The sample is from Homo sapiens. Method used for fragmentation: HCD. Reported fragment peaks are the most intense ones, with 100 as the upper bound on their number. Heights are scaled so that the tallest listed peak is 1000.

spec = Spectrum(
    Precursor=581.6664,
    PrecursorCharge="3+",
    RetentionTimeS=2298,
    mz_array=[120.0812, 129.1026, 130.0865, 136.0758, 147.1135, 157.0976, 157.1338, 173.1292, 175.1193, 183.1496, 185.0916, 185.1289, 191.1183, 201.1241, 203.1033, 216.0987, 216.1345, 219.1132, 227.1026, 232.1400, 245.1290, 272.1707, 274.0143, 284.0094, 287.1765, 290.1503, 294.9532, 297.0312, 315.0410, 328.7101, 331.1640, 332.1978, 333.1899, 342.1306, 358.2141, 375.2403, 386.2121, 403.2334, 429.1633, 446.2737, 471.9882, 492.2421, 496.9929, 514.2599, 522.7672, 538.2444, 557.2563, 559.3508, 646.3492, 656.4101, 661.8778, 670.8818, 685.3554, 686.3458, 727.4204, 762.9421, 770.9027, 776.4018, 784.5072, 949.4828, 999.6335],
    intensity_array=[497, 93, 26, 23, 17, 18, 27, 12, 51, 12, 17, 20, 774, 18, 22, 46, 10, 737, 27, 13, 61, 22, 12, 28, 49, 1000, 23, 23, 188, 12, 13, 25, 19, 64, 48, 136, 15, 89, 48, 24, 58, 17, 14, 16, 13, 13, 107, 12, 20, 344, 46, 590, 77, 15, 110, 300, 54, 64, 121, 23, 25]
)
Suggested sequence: AFALPEDSKKPLLTGR
How sure: 99%
Lower-ranked matches: n/a
Elemental formula: C79H131N21O23
Bonds covered: 11 of 15
Protein's organism: Homo sapiens
Order not fixed by the main ion series: A1-F2, P5-D7, S8-K9
Ion assignments: 290.1503: b3, 191.1183: a2, 219.1132: b2, 670.8818: y12++, 120.0812: imm. F, 656.4101: y6, 762.9421: y14++, 375.2403: a4, 784.5072: y7, 727.4204: y13++, 557.2563: int(PEDSK), 403.2334: b4, 685.3554: int(PEDSKK), 342.1306: int(PED), 175.1193: y1, 429.1633: int(PEDS), 661.8778: y12-H2O++, 157.1338: int(AL-CO), 227.1026: int(PE), 999.6335: y9, 332.1978: int(FAL), 446.2737: y4, 185.1289: int(AL), 333.1899: y3, 232.1400: y2, 331.1640: int(DSK), 559.3508: y5, 328.7101: y6++, 216.1345: int(SK)